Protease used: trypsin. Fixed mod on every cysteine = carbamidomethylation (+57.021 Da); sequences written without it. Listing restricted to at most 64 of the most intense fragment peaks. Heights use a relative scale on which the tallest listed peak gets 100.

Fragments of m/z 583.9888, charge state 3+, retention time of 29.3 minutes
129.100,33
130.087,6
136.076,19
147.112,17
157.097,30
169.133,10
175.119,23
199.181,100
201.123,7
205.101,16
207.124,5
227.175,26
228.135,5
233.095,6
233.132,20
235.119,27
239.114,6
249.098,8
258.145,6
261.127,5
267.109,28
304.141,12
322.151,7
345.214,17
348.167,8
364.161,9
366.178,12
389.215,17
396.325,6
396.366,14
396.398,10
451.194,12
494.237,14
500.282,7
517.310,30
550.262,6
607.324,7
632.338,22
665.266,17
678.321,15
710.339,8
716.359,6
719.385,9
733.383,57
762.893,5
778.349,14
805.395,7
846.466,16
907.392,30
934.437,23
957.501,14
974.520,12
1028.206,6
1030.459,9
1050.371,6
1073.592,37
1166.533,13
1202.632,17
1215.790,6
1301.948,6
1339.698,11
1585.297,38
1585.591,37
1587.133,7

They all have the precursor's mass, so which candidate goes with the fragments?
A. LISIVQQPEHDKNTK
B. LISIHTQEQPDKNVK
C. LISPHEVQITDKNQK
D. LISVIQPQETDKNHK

C, i.e. LISPHEVQITDKNQK. How many b and y ions does each candidate match? 2 for A, 3 for B, 11 for C and 2 for D.

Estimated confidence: 99%
Marked peaks:
m/z 199.18: a2
m/z 733.38: y6
m/z 1073.59: y9
m/z 129.10: y1-H2O
m/z 517.31: y4
m/z 227.18: b2
m/z 632.34: y5
m/z 389.22: y3
m/z 1202.63: y10
m/z 147.11: y1
m/z 846.47: y7
m/z 957.50: y8-NH3
m/z 494.24: internal HEVQ
m/z 451.19: internal SPHE
m/z 974.52: y8
m/z 366.18: internal HEV
m/z 304.14: internal SPH-H2O
m/z 1339.70: y11
m/z 364.16: internal PHE
m/z 348.17: internal HEV-H2O
m/z 500.28: y4-NH3
m/z 322.15: internal SPH
m/z 258.15: y2-NH3
m/z 130.09: y1-NH3
m/z 716.36: y6-NH3